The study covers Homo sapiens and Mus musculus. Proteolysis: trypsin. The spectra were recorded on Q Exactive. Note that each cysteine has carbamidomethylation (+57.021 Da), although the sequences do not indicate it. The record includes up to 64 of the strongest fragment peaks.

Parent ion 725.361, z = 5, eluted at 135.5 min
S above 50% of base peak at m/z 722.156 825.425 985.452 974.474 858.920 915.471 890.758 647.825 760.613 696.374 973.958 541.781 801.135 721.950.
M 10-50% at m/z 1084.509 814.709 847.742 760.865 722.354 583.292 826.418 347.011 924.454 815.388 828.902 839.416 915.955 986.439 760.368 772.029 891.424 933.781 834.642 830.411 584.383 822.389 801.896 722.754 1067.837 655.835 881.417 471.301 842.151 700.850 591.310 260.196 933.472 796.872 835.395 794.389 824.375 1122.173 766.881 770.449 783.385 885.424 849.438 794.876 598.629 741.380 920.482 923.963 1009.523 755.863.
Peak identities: 260.196 [y(2)] | 801.896 [y(13)++] | 858.920 [y(14)++] | 915.471 [y(15)++] | 814.709 [y(21)+++] | 847.742 [y(22)+++] | 890.758 [y(23)+++] | 583.292 [b(6)] | 696.374 [b(7)] | 825.425 [b(8)] | 541.781 [b(10)++] | 591.310 [b(11)++] | 655.835 [b(12)++] | 828.902 [b(16)++] | 598.629 [b(17)+++] | 741.380 [y(6)-NH3] | 755.863 [b(14)-H2O++] | 721.950 [precursor-NH3^5] | 722.156 [precursor-NH3^5 isotope] | 722.354 [precursor-NH3^5 2nd isotope]
Best hit: NRPGSALEKEVESMGAHLNAYSTREHTAYYIK
Assignment confidence: 90%
PTMs: none
Molecular formula: C157H244N46O51S
Explained intensity: 39%
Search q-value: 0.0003
Neutral mass: 3621.769 Da
Order taken from the database: N1-A6, S13-A16, A20-Y30, I31-K32